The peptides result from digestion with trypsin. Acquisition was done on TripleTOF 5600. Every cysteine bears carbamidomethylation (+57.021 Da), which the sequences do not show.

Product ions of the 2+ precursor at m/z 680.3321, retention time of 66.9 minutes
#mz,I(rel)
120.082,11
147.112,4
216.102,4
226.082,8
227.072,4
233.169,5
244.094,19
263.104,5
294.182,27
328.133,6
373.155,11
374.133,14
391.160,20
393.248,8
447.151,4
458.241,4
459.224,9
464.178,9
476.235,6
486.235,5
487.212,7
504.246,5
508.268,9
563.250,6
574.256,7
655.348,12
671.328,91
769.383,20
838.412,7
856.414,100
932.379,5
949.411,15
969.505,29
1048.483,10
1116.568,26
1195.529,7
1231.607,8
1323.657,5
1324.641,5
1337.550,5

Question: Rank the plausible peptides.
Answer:
1. QDFLSNFDVFK - near certain

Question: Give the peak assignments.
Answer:
- imm(F), 120.082
- y1, 147.112
- b2-H2O, 226.082
- b2, 244.094
- internal-DF, 263.104
- y2, 294.182
- b3-H2O, 373.155
- b3-NH3, 374.133
- b3, 391.160
- y3, 393.248
- internal-SNFD, 464.178
- b4-H2O, 486.235
- b4-NH3, 487.212
- b4, 504.246
- y4, 508.268
- b5-NH3, 574.256
- y5, 655.348
- p-H2O(2+), 671.328
- y6, 769.383
- y7-H2O, 838.412
- y7, 856.414
- b8-H2O, 949.411
- y8, 969.505
- b9-H2O, 1048.483
- y9, 1116.568
- b10-H2O, 1195.529
- y10, 1231.607

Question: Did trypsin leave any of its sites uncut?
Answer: No missed cleavages.

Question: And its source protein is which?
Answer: Sodium-coupled monocarboxylate transporter 1 (Slc5a8, Q8BYF6), residues 559 to 569.

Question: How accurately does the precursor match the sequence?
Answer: The theoretical m/z is 680.3326, which gives an error of -0.7 ppm.

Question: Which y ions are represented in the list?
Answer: y1, y2, y3, y4, y5, y6, y7, y8, y9 and y10.